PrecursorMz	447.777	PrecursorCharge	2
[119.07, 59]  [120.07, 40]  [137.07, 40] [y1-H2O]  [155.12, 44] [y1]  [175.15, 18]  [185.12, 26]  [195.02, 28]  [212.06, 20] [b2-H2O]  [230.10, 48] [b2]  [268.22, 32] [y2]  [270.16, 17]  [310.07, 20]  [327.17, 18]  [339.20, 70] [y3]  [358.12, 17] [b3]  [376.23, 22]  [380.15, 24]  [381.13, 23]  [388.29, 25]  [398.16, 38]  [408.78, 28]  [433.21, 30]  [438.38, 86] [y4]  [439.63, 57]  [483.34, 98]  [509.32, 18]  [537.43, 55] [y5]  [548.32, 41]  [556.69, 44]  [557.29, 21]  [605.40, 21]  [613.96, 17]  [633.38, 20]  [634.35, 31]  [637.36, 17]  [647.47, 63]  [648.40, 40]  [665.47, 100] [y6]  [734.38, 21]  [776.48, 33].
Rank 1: TQQVVAIK(+8), secure
Chemical formula: C33[13C]6H71N9[15N]2O12 | Theoretical neutral mass: 893.5426 Da | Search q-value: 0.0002 | From protein: Serine/threonine-protein kinase 26 (STK26, Q9P289) | Taxon: Homo sapiens | Measured neutral mass: 893.539 Da | Residues whose order the peaks leave open: T1-Q2

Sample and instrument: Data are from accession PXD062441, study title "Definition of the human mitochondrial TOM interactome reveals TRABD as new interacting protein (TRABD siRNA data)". Sampled organism(s): Homo sapiens. Recorded for this sample: strain: HEK293 Flp-In T-REx; material: whole cell lysate; medium: SILAC DMEM high glucose with 10% dialyzed FBS; time: 72 h after siRNA transfection; silac mix: TRABD siRNA versus non-targeting siRNA. The proteins had been digested by trypsin. MS instrument: Orbitrap Ascend | fragmentation: HCD. The fragment scans are low resolution (about ±0.5 m/z).